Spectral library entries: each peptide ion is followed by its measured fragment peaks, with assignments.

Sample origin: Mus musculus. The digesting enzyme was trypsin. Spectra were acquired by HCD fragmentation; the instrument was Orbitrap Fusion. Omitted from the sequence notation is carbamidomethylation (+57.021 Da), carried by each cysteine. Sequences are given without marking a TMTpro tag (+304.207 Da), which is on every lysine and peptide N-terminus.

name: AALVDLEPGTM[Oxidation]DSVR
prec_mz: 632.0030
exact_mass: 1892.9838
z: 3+
ms2:
  110.072: 238
  120.081: 63
  173.494: 266
  173.504: 300
  175.119: 139  # y1
  201.124: 205
  215.103: 64
  222.553: 52
  229.119: 92
  230.171: 83
  233.181: 65
  244.093: 64
  264.186: 62
  278.184: 333
  305.216: 123  # intact tag
  334.726: 73
  361.221: 120  # y3
  376.253: 139  # b1
  388.292: 82
  392.240: 380
  400.754: 79
  401.253: 110
  407.707: 70  # y8-CH4SO²⁺
  418.300: 359
  430.702: 70  # y8-H2O²⁺
  434.259: 56
  439.707: 439  # y8²⁺
  442.272: 110
  447.291: 324  # b2
  451.322: 422
  456.269: 283
  456.771: 317
  476.724: 71
  476.769: 88
  527.365: 85
  536.142: 54
  539.282: 52
  550.347: 55
  555.361: 343
  560.375: 630  # b3
  564.341: 71
  564.408: 209
  570.827: 58
  571.323: 66
  659.442: 162  # b4
  665.454: 90
  706.760: 61
  717.356: 245  # y7-CH4SO
  732.412: 54
  752.485: 111
  773.469: 74
  774.471: 985  # b5
  781.350: 111  # y7
  783.473: 80
  814.408: 999  # y8-CH4SO
  867.513: 102
  868.526: 102
  878.406: 385  # y8
  887.555: 85  # b6
  925.439: 60
  1185.581: 56
  1265.783: 57
  1788.145: 54
  1823.343: 71
Match probability: 99%

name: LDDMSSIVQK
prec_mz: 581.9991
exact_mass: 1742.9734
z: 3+
ms2:
  104.053: 193  # imm M
  120.081: 28
  136.076: 37
  157.061: 31
  173.129: 34
  173.498: 427
  173.507: 28
  185.165: 28
  197.129: 26
  201.069: 29
  226.164: 29  # y1²⁺
  228.135: 47  # int. VQ
  230.170: 102
  233.181: 53
  281.188: 151
  281.680: 113  # y2-NH3²⁺
  290.194: 56  # y2²⁺
  305.216: 108  # intact tag
  324.680: 27
  376.253: 34
  388.288: 69
  418.299: 70  # b1
  424.712: 116
  425.805: 32
  450.318: 67
  451.321: 735  # y1
  459.222: 35
  468.228: 50
  473.740: 33
  475.322: 34
  476.329: 43
  476.844: 33
  476.887: 36
  476.956: 36
  490.268: 39
  533.327: 107  # b2
  561.366: 108  # y2-H2O
  562.354: 284  # y2-NH3
  564.407: 64
  578.381: 33
  579.380: 481  # y2
  604.362: 88
  631.341: 28
  643.410: 34
  647.353: 96
  648.354: 999  # b3
  651.437: 108
  678.448: 310  # y3
  717.450: 45
  751.399: 30  # a4
  779.394: 216  # b4
  831.491: 46
  848.416: 221  # b5-H2O
  866.427: 130  # b5
  917.438: 141
  923.452: 38
  925.464: 117  # a6
  926.358: 31
  934.443: 43
  935.448: 651  # b6-H2O
  952.461: 29
  953.458: 412  # b6
  1048.533: 81  # b7-H2O
  1066.544: 64  # b7
Match probability: 99%